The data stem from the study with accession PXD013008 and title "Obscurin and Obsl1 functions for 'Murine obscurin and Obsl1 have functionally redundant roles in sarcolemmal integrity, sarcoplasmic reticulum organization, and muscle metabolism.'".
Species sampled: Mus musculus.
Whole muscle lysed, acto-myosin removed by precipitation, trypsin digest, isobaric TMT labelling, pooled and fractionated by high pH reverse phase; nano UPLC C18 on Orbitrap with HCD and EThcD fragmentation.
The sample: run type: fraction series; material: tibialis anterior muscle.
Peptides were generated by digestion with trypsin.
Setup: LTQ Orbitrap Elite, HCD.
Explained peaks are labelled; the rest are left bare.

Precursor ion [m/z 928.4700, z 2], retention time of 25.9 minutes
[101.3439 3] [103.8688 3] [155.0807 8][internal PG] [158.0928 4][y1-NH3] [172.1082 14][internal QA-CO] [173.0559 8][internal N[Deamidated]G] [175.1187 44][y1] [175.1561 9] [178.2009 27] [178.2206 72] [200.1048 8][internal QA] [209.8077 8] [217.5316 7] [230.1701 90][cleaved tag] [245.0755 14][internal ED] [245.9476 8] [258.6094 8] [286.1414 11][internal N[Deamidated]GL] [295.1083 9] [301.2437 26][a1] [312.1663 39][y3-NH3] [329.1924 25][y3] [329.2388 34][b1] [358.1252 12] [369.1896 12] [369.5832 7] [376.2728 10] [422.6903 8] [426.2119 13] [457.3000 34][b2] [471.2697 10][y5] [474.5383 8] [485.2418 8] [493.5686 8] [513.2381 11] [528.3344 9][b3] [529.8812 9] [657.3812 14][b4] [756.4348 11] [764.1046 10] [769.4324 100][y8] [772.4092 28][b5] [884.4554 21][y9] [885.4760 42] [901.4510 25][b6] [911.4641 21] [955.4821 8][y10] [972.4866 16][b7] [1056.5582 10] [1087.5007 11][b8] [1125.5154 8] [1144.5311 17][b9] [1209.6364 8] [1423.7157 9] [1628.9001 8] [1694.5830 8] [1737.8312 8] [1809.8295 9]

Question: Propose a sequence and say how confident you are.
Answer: [TMT6plex]-VQAEDEAN[Deamidated]GLQAAPGR
Certainty: very high

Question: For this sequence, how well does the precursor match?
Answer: Calculated m/z: 928.4710; error: -1.1 ppm.

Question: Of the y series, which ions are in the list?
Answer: y1, y3, y5, y8, y9 and y10.

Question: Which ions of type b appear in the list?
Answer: b1, b2, b3, b4, b5, b6, b7, b8 and b9.